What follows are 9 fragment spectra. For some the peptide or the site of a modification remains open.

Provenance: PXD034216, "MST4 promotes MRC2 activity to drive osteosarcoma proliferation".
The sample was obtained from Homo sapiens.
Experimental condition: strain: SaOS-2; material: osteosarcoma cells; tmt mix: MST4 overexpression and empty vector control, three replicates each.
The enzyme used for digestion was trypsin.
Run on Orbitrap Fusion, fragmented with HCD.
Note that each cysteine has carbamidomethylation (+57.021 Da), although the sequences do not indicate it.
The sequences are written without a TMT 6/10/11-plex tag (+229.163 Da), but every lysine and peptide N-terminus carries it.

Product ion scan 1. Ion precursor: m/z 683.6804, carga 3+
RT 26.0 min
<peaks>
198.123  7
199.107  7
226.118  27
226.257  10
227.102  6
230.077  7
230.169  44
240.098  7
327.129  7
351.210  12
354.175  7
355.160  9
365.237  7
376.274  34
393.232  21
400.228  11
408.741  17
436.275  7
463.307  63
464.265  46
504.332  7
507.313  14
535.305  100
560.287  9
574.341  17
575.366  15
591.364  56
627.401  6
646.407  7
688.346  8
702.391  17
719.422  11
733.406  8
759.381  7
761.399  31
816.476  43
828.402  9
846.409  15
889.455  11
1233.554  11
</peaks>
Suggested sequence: YAAPEQNN[Deamidated]DPQQSK
Match confidence: 55%
Alternative assignments: YAAPEQN[Deamidated]NDPQQSK (prob. 45%)
From protein: WD repeat-containing protein 36 (WDR36, Q8NI36)
Observed mass: 2048.019 Da
Fragment matches, assuming the first:
198.123 → PQ-28 internal
199.107 → PE-28 internal
226.118 → PQ internal
227.102 → PE internal
230.077 → NN[Deamidated] internal
230.169 → cleaved tag
351.210 → y4-18^2
354.175 → PQQ internal
355.160 → PEQ internal
365.237 → a1
376.274 → y1
393.232 → b1
400.228 → y5-17^2
408.741 → y5^2
436.275 → a2
463.307 → y2
464.265 → b2
507.313 → a3
535.305 → b3
574.341 → y3-17
591.364 → y3
702.391 → y4-17
719.422 → y4
733.406 → a5
761.399 → b5
816.476 → y5
889.455 → b6
1233.554 → b9

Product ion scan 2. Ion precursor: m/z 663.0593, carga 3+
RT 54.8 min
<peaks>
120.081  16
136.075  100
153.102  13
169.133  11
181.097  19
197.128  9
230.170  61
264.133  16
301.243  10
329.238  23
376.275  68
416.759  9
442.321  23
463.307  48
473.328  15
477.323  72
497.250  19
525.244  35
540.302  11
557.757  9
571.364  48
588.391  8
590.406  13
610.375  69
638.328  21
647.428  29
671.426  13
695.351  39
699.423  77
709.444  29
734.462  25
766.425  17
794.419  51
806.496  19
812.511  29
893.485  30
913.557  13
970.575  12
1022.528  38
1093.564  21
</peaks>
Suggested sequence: VLEQLTGQT[Dehydrated]PVFSK
Match confidence: 85%
Alternative assignments: anything else (prob. 15%)
Mods: dehydration on T9
Chemical formula: C86[13C]8H153N19[15N]2O25
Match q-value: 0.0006
From protein: Large ribosomal subunit protein uL5 (RPL11, P62913)
Observed mass: 1986.156 Da
Fragment matches:
120.081 → imm(F)
153.102 → T[Dehydrated]P-28 internal
169.133 → PV-28 internal
181.097 → T[Dehydrated]P internal
197.128 → PV internal
230.170 → cleaved tag
301.243 → a1
329.238 → b1
376.275 → y1
442.321 → b2
463.307 → y2
571.364 → b3
610.375 → y3
671.426 → a4
699.423 → b4
709.444 → y4
806.496 → y5
812.511 → b5
913.557 → b6
970.575 → b7

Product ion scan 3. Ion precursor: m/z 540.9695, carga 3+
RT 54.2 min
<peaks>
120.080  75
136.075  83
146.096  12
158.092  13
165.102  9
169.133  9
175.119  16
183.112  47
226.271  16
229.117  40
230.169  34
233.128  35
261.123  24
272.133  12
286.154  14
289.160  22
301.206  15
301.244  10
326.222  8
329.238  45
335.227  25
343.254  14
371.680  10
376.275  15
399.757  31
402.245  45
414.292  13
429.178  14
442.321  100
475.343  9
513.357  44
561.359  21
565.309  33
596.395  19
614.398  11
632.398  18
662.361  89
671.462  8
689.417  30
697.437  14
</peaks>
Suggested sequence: VLATT[Dehydrated]FDPYLGGR
Match confidence: 50%
Alternative assignments: VLAT[Dehydrated]TFDPYLGGR (prob. 30%); VLATTFD[Dehydrated]PYLGGR (prob. 10%)
From protein: Heat shock 70 kDa protein 4L (HSPA4L, O95757)
Observed mass: 1619.887 Da
Fragment matches, assuming the first:
120.080 → imm(F)
136.075 → imm(Y)
158.092 → y1-17
175.119 → y1
230.169 → cleaved tag
233.128 → PY-28 internal
261.123 → PY internal
272.133 → y3-17
289.160 → y3
301.244 → a1
329.238 → b1
402.245 → y4
442.321 → b2
513.357 → b3
565.309 → y5
596.395 → b4-18
614.398 → b4
662.361 → y6
697.437 → b5

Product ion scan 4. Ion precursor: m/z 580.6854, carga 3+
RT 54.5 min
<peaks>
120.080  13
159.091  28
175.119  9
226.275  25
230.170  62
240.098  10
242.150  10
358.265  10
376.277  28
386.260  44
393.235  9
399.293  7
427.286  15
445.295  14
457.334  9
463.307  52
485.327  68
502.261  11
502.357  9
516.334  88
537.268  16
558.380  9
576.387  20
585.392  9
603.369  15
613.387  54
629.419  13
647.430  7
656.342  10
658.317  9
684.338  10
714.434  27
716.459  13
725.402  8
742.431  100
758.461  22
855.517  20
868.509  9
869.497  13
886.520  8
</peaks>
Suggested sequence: unidentified
Observed mass: 1739.034 Da

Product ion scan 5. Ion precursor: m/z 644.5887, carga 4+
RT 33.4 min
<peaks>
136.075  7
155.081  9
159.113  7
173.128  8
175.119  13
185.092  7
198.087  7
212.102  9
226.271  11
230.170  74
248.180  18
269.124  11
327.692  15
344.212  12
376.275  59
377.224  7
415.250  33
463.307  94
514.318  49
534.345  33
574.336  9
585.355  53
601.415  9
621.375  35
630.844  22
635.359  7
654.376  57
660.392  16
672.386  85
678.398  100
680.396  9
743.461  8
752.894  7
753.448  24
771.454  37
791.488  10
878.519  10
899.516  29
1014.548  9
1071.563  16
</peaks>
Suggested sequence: NAVASVQN[Deamidated]GPGGGPSSSSIGSASK
Match confidence: 98%
Mods: deamidation on N8
Chemical formula: C101[13C]8H181N29[15N]2O40
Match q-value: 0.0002
From protein: THO complex subunit 2 (THOC2, Q8NI27)
Observed mass: 2574.326 Da
Fragment matches:
155.081 → GP internal
185.092 → PS internal
212.102 → GPG internal
230.170 → cleaved tag
269.124 → GPGG internal
344.212 → b1
376.275 → y1
415.250 → b2
463.307 → y2
514.318 → b3
534.345 → y3
585.355 → b4
621.375 → y4
654.376 → b5-18
660.392 → y5-18
672.386 → b5
678.398 → y5
743.461 → a6
752.894 → y15^2
753.448 → b6-18
771.454 → b6
791.488 → y6
878.519 → y7
899.516 → b7
1014.548 → b8
1071.563 → b9

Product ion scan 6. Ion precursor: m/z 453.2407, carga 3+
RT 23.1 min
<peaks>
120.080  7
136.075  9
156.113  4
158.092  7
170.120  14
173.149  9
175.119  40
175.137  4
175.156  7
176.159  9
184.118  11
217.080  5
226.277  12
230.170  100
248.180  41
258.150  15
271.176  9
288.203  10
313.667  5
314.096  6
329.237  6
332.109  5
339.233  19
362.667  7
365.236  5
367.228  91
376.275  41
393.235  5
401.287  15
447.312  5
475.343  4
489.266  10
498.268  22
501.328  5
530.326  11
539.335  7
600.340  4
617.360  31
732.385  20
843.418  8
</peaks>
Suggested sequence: HMQN[Deamidated]SEIIR
Match confidence: 99%
Mods: deamidation on N4
Chemical formula: C54[13C]4H97N16[15N]O18S
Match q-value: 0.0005
From protein: Cohesin subunit SA-2 (STAG2, Q8N3U4)
Observed mass: 1356.700 Da
Fragment matches:
158.092 → y1-17
175.119 → y1
184.118 → b1^2
217.080 → SE internal
230.170 → cleaved tag
271.176 → y2-17
288.203 → y2
313.667 → b3^2
314.096 → N[Deamidated]SE-18 internal
332.109 → N[Deamidated]SE internal
339.233 → a1
362.667 → b4-17^2
367.228 → b1
401.287 → y3
498.268 → b2
530.326 → y4
617.360 → y5
732.385 → y6
843.418 → y7-17

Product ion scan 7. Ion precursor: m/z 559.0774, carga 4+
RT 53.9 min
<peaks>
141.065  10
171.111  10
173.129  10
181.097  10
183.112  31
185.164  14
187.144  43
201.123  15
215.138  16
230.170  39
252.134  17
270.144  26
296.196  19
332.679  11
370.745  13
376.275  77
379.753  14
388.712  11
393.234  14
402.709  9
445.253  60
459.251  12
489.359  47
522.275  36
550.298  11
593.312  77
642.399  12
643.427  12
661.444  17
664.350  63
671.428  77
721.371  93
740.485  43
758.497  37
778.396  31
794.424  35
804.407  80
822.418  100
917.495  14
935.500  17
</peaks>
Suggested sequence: unidentified
Observed mass: 2232.280 Da

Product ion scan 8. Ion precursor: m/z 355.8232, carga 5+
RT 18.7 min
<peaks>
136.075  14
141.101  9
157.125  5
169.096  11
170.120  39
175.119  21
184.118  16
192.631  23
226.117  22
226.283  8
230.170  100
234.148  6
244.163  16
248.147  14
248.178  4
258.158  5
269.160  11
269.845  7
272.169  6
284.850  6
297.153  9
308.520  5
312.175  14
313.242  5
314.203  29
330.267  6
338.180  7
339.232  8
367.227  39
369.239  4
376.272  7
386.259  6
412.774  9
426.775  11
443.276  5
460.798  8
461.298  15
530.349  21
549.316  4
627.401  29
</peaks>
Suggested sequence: HQKPAGAPAT[Dehydrated]K
Match confidence: 90%
Mods: dehydration on T10
Chemical formula: C72[13C]12H138N19[15N]3O19
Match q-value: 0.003
From protein: Signal recognition particle subunit SRP72 (SRP72, O76094)
Observed mass: 1774.080 Da
Fragment matches:
184.118 → b1^2
226.117 → PAG internal
230.170 → cleaved tag
248.147 → b2^2
284.850 → b3^3
297.153 → PAGA internal
314.203 → y4^2
339.232 → a1
367.227 → b1
376.272 → y1
426.775 → b3^2
530.349 → y3
627.401 → y4

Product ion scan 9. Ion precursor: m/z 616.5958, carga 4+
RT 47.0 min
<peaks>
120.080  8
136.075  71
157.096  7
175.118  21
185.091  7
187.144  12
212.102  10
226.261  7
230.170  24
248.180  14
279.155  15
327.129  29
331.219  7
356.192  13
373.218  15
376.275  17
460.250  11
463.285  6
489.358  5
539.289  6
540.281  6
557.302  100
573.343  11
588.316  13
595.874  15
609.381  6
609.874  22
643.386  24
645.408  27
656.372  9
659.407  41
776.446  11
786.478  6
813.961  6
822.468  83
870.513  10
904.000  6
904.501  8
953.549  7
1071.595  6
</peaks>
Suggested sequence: TLEPVRPPVVPNDYVPSPTR at M+1
Match confidence: 99%
Mods: only the fixed ones
Chemical formula: C109[13C]4H181N28[15N]O32
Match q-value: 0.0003
From protein: Abl interactor 2 (ABI2, Q9NYB9)
Observed mass: 2462.354 Da (M+1 peak)
Fragment matches:
136.075 → imm(Y)
157.096 → PS-28 internal
175.118 → y1
185.091 → PS internal
212.102 → PN internal
230.170 → cleaved tag
279.155 → y5^2
327.129 → PND internal
331.219 → b1
356.192 → y3-17
373.218 → y3
460.250 → y4
463.285 → b6^2
539.289 → y5-18
540.281 → y5-17
557.302 → y5
573.343 → b3
609.874 → b9^2
656.372 → y6
659.407 → b10^2
813.961 → b13-17^2
822.468 → b13^2
904.000 → b14^2
904.501 → b14^2 isotope